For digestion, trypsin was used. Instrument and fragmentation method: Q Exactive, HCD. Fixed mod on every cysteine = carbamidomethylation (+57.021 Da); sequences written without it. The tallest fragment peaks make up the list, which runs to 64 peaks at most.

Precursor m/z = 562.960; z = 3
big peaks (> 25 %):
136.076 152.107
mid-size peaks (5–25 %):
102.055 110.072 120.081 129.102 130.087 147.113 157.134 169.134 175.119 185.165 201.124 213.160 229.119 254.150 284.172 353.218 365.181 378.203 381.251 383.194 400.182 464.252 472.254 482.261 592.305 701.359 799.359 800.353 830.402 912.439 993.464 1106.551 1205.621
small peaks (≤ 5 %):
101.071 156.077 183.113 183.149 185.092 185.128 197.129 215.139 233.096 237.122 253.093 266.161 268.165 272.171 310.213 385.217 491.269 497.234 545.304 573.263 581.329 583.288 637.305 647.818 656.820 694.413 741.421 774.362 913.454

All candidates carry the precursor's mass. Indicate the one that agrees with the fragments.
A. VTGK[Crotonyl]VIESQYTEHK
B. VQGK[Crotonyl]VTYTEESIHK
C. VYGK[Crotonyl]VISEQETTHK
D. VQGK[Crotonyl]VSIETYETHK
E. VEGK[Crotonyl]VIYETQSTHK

Select E (VEGK[Crotonyl]VIYETQSTHK). Looking at matched b and y ions, we get 3 for A, 2 for B, 3 for C, 3 for D and 14 for E.

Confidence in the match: almost certain, 99%
Assigned peaks: 101.07 is imm. Q, 102.06 is imm. E, 110.07 is imm. H, 129.10 is y1-H2O, 130.09 is y1-NH3, 136.08 is imm. Y, 147.11 is y1, 201.12 is a2, 229.12 is b2, 266.16 is y2-H2O, 284.17 is y2, 353.22 is internal-GK[Crotonyl]V, 365.18 is internal-EGK[Crotonyl]-H2O, 383.19 is internal-EGK[Crotonyl], 385.22 is y3, 464.25 is b4-H2O, 472.25 is y4, 482.26 is b4, 497.23 is y8^2, 581.33 is b5, 583.29 is y5-NH3, 694.41 is b6, 701.36 is y6, 830.40 is y7, 993.46 is y8, 1106.55 is y9, 1205.62 is y10